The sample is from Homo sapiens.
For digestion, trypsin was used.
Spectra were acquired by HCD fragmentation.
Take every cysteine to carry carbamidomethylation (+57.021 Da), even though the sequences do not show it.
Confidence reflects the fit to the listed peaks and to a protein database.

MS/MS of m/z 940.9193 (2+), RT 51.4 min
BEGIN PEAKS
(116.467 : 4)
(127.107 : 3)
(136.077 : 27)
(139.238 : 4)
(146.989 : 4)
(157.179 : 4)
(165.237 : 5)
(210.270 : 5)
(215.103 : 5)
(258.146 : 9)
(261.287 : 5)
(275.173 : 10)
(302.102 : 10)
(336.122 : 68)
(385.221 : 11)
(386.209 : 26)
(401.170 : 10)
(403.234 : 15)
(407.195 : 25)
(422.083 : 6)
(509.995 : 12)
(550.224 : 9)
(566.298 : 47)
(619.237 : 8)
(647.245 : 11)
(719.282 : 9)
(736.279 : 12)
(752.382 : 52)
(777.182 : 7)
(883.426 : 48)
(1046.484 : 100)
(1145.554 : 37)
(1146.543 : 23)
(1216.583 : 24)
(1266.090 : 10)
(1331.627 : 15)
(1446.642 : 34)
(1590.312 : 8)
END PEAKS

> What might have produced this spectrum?
YGDVDDAVYMWYQQK
Estimated probability: 99%
Lower-ranked matches: -

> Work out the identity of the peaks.
- immonium Y, 136.08
- int DV, 215.10
- y2-NH3, 258.15
- y2, 275.17
- int DDA, 302.10
- b3, 336.12
- y3-H2O, 385.22
- y3-NH3, 386.21
- int VDDA, 401.17
- y3, 403.23
- b5, 550.22
- y4, 566.30
- b6-H2O, 647.25
- b7, 736.28
- y5, 752.38
- y6, 883.43
- y7, 1046.48
- y8, 1145.55
- y9, 1216.58
- y10, 1331.63
- y11, 1446.64

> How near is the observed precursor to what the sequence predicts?
The calculated m/z comes out at 940.9116, for an error of +8.2 ppm.

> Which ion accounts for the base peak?
The peak at m/z 1046.484 is the ion y7, which here means the last 7 residues (YMWYQQK), charge 1+.

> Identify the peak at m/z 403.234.
Peak at m/z 403.234, assigned y3: the last 3 residues (QQK), charge 1+.